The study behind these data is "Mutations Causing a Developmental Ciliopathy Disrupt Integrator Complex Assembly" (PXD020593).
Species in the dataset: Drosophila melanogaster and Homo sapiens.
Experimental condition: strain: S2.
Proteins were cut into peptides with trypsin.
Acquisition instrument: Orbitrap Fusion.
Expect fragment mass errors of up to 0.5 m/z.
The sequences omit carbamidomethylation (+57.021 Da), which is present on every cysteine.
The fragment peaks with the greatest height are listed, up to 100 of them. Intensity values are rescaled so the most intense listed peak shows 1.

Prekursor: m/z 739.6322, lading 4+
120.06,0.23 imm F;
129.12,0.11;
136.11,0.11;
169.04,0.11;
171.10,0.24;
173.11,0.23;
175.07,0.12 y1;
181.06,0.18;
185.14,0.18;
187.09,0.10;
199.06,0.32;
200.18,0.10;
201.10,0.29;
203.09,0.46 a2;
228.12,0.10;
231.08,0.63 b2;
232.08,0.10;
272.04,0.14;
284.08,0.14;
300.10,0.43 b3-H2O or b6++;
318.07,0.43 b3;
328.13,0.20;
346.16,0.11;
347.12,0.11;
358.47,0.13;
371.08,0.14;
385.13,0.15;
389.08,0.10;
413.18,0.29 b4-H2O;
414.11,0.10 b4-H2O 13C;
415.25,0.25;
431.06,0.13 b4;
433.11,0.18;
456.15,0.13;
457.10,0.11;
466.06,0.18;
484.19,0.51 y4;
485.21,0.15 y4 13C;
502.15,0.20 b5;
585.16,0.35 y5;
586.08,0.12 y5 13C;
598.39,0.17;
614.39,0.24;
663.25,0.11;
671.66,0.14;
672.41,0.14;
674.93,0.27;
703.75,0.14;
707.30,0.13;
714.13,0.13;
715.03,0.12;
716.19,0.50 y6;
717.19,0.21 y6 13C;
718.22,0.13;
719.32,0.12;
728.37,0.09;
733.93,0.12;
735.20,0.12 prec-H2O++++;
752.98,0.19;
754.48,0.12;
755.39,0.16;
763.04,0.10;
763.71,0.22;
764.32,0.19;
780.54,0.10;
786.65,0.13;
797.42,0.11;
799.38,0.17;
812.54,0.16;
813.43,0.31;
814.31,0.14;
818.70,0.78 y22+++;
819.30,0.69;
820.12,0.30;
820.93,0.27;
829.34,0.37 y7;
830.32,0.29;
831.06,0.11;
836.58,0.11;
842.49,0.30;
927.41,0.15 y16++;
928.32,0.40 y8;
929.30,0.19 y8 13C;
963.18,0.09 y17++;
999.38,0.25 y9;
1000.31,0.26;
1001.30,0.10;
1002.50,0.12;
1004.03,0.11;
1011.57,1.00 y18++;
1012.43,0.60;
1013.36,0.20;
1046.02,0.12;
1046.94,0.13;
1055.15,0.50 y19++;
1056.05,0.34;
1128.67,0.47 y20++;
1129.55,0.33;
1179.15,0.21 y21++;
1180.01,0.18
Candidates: {"TESLAPTFSPATLHQDFLAVIMTHTAR": 0.99}
PTMs: none
Formula: C132H207N35O40S
Precursor error: +1.2 ppm
Intensity explained: 42%
Order not fixed by the main ion series: T1-E2, T12-L18, H24-A26